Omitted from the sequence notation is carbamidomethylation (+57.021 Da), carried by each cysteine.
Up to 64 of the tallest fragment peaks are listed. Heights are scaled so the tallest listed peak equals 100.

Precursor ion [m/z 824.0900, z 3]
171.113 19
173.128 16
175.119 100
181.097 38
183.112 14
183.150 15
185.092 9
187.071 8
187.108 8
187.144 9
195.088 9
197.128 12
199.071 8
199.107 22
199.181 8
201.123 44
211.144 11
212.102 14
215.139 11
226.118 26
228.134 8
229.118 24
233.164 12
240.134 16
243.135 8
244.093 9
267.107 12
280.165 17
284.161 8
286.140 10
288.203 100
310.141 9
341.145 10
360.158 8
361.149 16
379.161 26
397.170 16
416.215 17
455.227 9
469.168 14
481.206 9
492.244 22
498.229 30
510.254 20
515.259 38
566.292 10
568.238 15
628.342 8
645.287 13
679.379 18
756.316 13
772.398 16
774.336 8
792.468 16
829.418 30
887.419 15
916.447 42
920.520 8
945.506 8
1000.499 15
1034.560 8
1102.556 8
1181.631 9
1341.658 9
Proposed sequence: EPTSLMDILPTVASVSGGSLPQDR [90%]
Mods: none
Chemical formula: C105H176N28O38S
Monoisotopic mass: 2469.2421 Da
Explained intensity: 37%
Bonds covered: 10 of 23
Organism: Homo sapiens
Assigned peaks: y1 (175.119) | y4 (515.259) | y5 (628.342) | y7 (772.398) | y8 (829.418) | y9 (916.447) | y11 (1102.556) | b7 (774.336) | b8 (887.419) | b9 (1000.499) | y4-17 (498.229) | b3-18 (310.141) | b4-18 (397.170) | b5-18 (510.254) | b7-18 (756.316) | a2 (199.107) | int(PTS) (286.140) | int(PQD) (341.145) | int(LMD) (360.158)

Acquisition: Biological source: Homo sapiens. The peptides result from digestion with trypsin. The data were collected using HCD fragmentation.